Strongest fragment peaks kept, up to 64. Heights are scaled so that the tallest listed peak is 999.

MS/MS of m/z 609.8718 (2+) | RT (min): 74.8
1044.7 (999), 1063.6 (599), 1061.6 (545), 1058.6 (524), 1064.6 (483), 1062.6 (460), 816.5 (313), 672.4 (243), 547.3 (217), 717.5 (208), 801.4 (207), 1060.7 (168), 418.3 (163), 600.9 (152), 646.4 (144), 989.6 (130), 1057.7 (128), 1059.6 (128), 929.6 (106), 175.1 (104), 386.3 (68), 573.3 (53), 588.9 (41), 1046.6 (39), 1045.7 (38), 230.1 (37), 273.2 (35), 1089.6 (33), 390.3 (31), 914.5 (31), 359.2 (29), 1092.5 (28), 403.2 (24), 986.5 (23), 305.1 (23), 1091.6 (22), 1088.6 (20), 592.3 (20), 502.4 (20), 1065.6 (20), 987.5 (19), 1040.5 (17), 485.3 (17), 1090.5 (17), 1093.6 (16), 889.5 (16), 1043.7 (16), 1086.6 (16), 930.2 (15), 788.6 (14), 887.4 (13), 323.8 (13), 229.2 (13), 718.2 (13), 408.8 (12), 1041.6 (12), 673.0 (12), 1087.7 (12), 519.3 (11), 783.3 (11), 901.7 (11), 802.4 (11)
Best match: (tmtpro)-LEVAVLDR (0.99)
PTMs: a TMTpro tag on the N-terminus | Error: -1.1 ppm | Explained intensity: 45% | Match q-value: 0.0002 | Neutral mass: 1217.729 Da | Order not fixed by the main ion series: none
Identified fragments: 175.1 [y1], 273.2 [y2-NH3], 386.3 [y3-NH3], 390.3 [a1], 403.2 [y3], 418.3 [b1], 502.4 [y4], 547.3 [b2], 573.3 [y5], 600.9 [prec-H2O++], 646.4 [b3], 672.4 [y6], 717.5 [b4], 801.4 [y7], 802.4 [y7 iso1], 816.5 [b5], 929.6 [b6], 1044.7 [b7], 1045.7 [b7 iso1]

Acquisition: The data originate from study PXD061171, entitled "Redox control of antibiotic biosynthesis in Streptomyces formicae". Organism of origin: Streptomyces formicae. Recorded for this sample: material: whole-cell biomass; medium: SFM agar; time: 5 days growth. The enzyme used for digestion was trypsin. Recorded with CID fragmentation (instrument: Orbitrap Eclipse). Fragment masses are of low resolution, good to about 0.5 m/z.